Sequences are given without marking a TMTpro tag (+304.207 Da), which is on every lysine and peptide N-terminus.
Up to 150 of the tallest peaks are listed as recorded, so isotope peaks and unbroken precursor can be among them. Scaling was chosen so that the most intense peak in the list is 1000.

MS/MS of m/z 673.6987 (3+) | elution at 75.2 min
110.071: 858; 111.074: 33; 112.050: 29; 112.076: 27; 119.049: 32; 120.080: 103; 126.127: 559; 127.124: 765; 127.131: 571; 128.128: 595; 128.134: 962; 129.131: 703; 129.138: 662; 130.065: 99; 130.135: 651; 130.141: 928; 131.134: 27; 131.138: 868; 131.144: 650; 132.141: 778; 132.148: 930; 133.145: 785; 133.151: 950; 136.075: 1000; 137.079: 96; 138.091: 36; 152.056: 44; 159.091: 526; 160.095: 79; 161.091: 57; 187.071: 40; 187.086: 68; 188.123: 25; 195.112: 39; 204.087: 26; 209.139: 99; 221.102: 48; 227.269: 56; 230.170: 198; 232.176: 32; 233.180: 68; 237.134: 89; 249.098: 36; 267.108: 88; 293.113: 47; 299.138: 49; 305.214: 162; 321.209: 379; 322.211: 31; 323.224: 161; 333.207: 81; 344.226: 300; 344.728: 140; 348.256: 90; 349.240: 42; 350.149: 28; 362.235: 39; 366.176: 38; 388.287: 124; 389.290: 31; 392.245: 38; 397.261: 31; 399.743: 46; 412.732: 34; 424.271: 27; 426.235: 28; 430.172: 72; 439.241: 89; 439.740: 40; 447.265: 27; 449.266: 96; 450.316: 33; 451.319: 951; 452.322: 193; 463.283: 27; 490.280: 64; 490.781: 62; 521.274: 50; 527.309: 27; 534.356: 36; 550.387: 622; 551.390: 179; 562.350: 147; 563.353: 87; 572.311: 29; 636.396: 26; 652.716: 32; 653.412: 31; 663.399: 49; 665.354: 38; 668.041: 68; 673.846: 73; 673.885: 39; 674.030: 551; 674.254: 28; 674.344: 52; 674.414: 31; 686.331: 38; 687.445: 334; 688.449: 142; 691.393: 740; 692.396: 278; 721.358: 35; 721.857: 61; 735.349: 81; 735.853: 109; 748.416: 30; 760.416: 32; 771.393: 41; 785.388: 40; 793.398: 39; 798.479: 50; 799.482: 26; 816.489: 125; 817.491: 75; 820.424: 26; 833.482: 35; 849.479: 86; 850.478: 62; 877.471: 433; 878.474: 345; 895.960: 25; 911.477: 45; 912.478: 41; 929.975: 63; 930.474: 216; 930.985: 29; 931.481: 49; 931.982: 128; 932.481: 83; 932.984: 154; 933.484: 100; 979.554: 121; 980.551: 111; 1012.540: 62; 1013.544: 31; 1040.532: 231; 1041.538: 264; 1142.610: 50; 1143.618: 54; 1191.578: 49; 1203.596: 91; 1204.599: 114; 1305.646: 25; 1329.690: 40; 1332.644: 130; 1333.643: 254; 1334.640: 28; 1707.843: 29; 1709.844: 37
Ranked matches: {"GSLEWYYEHVK": "high"}
Chemical formula: C83[13C]14H141N17[15N]4O25
Calculated monoisotopic mass: 2018.0759 Da
From protein: Melanophilin (MLPH, Q9BV36)
Residues: 116-126
Species: Homo sapiens
Precursor neutral mass: 2018.074 Da
Cleavage: one end was not made by the enzyme
Order not fixed by the main ion series: none
Fragment assignments:
H immonium	110.071
H immonium M+1	111.074
tag reporter	126.127
tag reporter	127.124
tag reporter	127.131
tag reporter	128.128
tag reporter	128.134
tag reporter	129.131
tag reporter	129.138
tag reporter	130.135
tag reporter	130.141
tag reporter	131.134
tag reporter	131.138
tag reporter	131.144
tag reporter	132.141
tag reporter	132.148
tag reporter	133.145
tag reporter	133.151
Y immonium	136.075
Y immonium M+1	137.079
W immonium	159.091
W immonium M+1	160.095
int HV-CO	209.139
int HV	237.134
int EH-H2O	249.098
int EH	267.108
int YE	293.113
whole tag	305.214
y3(2+)	344.226
y3(2+) M+1	344.728
int WY	350.149
b1	362.235
int EHV	366.176
y4-H2O(2+)	399.743
int YEH	430.172
b2	449.266
y1	451.319
y1 M+1	452.322
y5(2+)	490.280
y5(2+) M+1	490.781
a3	534.356
y2	550.387
y2 M+1	551.390
b3	562.350
b3 M+1	563.353
a4	663.399
y3	687.445
y3 M+1	688.449
b4	691.393
b4 M+1	692.396
b9(2+)	735.349
b9(2+) M+1	735.853
y4-H2O	798.479
y4-H2O M+1	799.482
y4	816.489
y4 M+1	817.491
y10-H2O(2+)	820.424
a5	849.479
a5 M+1	850.478
b5	877.471
b5 M+1	878.474
y5	979.554
y5 M+1	980.551
a6	1012.540
a6 M+1	1013.544
b6	1040.532
b6 M+1	1041.538
y6	1142.610
y6 M+1	1143.618
b7	1203.596
b7 M+1	1204.599
b8	1332.644

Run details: The sample was sourced from Homo sapiens. Sample conditions: strain: SK-MEL-28; material: melanoma cells. Proteolytic enzyme: trypsin. Instrument: Orbitrap Exploris 480; fragmentation: HCD.